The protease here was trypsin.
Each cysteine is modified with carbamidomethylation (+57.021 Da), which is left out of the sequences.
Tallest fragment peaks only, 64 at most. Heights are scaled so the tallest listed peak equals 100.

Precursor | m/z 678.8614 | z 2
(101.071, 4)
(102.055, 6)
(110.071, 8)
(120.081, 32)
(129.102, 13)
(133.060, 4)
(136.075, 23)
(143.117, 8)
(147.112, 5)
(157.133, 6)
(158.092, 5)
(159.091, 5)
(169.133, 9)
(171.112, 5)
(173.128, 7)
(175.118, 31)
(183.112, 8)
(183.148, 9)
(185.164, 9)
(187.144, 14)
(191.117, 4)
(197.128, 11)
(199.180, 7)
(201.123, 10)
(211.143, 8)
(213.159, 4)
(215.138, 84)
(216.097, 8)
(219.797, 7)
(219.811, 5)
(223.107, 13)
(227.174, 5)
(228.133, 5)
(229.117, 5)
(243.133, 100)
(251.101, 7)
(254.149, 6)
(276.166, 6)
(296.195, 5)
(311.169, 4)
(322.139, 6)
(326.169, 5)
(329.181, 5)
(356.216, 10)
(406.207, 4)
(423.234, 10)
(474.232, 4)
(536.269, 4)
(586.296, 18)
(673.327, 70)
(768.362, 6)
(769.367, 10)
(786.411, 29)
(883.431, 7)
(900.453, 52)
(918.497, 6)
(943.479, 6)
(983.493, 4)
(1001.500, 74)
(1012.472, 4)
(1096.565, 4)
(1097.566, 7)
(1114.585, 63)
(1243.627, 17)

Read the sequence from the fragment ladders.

The precursor sits at m/z 678.8614 with charge 2+, so the neutral mass is 1355.708 Da.

Reading the y ions from the C-terminus, with water plus a proton (19.018) as the start:
y1 175.118: +156.100 = R
y2 276.166: +101.048 = T
y4 586.296: +310.130 = possibly F + Y
y5 673.327: +87.031 = S
y6 786.411: +113.084 = L/I
y7 900.453: +114.042 = N
y8 1001.500: +101.047 = T
y9 1114.585: +113.085 = L/I
y10 1243.627: +129.042 = E
From the last y ion up to MH+: 113.09 = L/I

Stepping through the b ions from the N-terminus, beginning from a proton (1.007):
b2 243.133: +242.126 = possibly E + L/I, or K + N
b3 356.216: +113.083 = L/I
b(n) 918.497: +562.281 = a stretch that the mass alone does not identify
The whole peptide (MH+ - H2O) lies 420.21 above the last b ion, matching a stretch that the mass alone does not identify

Between the cleavages of b 918.497 and y 586.296, by the precursor mass: 147.07 = F
Between the cleavages of b 918.497 and y 276.166, by the precursor mass: 163.06 = Y

Peptide match IELTNLSFYTR; calc. mass 1355.709 Da. The ladders do not distinguish L from I.

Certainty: 99%
What each peak is: y1 175.12; y2 276.17; y4 586.30; y5 673.33; y6 786.41; y7 900.45; y8 1001.50; y9 1114.59; y10 1243.63; b2 243.13; b3 356.22; b8 918.50; y1-NH3 158.09; y7-NH3 883.43; y8-H2O 983.49; y9-H2O 1096.57; y9-NH3 1097.57; a2 215.14; int. LS-CO 173.13; int. LS-H2O 183.11; int. LS 201.12; int. TN 216.10; int. NL 228.13; int. LTN-H2O 311.17; int. LTN 329.18; imm E 102.06; imm F 120.08; imm Y 136.08